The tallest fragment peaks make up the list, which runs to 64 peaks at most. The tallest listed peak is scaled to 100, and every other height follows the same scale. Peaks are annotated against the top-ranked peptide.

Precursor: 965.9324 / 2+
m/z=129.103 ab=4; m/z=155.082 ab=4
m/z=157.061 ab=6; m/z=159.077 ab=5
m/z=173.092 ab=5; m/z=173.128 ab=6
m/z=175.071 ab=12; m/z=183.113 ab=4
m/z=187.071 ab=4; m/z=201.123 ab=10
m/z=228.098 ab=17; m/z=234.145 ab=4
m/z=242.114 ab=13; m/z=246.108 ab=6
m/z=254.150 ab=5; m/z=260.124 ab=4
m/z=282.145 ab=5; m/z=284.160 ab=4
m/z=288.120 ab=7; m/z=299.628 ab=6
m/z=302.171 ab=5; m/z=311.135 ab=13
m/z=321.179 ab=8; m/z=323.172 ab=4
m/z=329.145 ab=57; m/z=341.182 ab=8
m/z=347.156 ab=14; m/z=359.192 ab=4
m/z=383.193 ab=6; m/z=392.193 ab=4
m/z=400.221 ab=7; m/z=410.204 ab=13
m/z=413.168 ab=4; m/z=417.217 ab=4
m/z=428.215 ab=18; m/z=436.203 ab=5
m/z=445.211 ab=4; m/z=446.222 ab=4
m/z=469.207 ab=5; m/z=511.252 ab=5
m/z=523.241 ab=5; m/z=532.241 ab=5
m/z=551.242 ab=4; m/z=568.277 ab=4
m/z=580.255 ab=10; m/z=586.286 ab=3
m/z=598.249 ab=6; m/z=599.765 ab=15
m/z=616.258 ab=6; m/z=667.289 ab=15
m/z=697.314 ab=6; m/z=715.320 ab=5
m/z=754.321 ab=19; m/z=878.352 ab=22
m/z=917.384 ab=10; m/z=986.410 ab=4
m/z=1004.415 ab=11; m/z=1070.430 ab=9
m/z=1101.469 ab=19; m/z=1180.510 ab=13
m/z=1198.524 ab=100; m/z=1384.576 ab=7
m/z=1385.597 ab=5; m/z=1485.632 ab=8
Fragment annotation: [(234.145, "y2"), (321.179, "y3"), (436.203, "y4"), (523.241, "y5"), (580.255, "y6"), (667.289, "y7"), (754.321, "y8"), (917.384, "y9"), (1004.415, "y10"), (1101.469, "y11"), (551.242, "y11^2+"), (1198.524, "y12"), (599.765, "y12^2+"), (1384.576, "y14"), (1485.632, "y15"), (175.071, "b2"), (246.108, "b3"), (347.156, "b4"), (446.222, "b5"), (129.103, "y1-H2O"), (986.410, "y10-H2O"), (1180.510, "y12-H2O"), (157.061, "b2-H2O"), (228.098, "b3-H2O"), (329.145, "b4-H2O"), (428.215, "b5-H2O"), (586.286, "b7-H2O"), (715.320, "b8-H2O"), (155.082, "int AT-H2O"), (159.077, "int SA"), (173.092, "int AT"), (173.128, "int TV-CO"), (183.113, "int TV-H2O"), (187.071, "int GE"), (201.123, "int TV"), (242.114, "int SAT-H2O"), (260.124, "int SAT"), (282.145, "int PPS"), (284.160, "int TVT-H2O"), (288.120, "int TGE"), (302.171, "int TVT"), (359.192, "int SATV"), (445.211, "int PPSY"), (532.241, "int PPSYS")]
First choice: SSATVTGEPPSYSSGSDSSK, 99%
Chemical formula: C78H123N21O36; Precursor mass error: +3.3 ppm; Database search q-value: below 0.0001; Order taken from the database: G7-E8, S19-K20

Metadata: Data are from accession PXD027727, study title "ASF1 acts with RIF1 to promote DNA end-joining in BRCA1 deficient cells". Species sampled: Homo sapiens. Recorded for this sample: strain: HEK293T; material: cells; genotype: overexpression of SFB-tagged ASF1A; treatment: bait: SFB-ASF1A; extract: tandem affinity purification. The protease used was trypsin. Fragmentation by HCD; spectra measured on Q Exactive HF.